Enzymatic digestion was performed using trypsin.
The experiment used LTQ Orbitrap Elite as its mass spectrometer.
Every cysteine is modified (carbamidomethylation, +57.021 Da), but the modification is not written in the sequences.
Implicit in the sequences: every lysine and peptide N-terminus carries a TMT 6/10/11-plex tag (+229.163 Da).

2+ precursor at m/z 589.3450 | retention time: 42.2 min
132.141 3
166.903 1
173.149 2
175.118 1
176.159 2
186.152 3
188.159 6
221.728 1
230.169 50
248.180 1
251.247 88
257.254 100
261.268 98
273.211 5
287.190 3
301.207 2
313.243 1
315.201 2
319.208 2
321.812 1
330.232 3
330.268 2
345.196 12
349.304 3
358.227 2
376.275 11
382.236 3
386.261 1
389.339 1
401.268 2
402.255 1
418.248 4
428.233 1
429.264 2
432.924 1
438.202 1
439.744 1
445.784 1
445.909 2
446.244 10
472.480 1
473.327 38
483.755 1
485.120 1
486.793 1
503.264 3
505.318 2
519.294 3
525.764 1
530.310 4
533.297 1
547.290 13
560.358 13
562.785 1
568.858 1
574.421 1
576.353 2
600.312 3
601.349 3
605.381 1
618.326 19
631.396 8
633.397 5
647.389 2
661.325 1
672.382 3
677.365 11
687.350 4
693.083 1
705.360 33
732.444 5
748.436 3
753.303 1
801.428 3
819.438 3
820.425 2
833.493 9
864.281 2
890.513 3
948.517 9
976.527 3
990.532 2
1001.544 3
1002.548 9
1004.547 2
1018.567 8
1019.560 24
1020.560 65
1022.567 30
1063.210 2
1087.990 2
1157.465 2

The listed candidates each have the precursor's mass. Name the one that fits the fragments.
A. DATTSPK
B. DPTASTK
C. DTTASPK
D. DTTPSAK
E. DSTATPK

DTTASPK, listed as C.

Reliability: secure
Fragment annotation: 230.169 -> intact tag | 473.327 -> y2+ | 705.360 -> b5+ | 618.326 -> b4+ | 560.358 -> y3+ | 547.290 -> b3+ | 345.196 -> b1+ | 376.275 -> y1+ | 677.365 -> a5+ | 446.244 -> b2+ | 833.493 -> y6+ | 631.396 -> y4+ | 732.444 -> y5+ | 687.350 -> b5-H2O+ | 418.248 -> a2+ | 600.312 -> b4-H2O+ | 519.294 -> a3+ | 428.233 -> b2-H2O+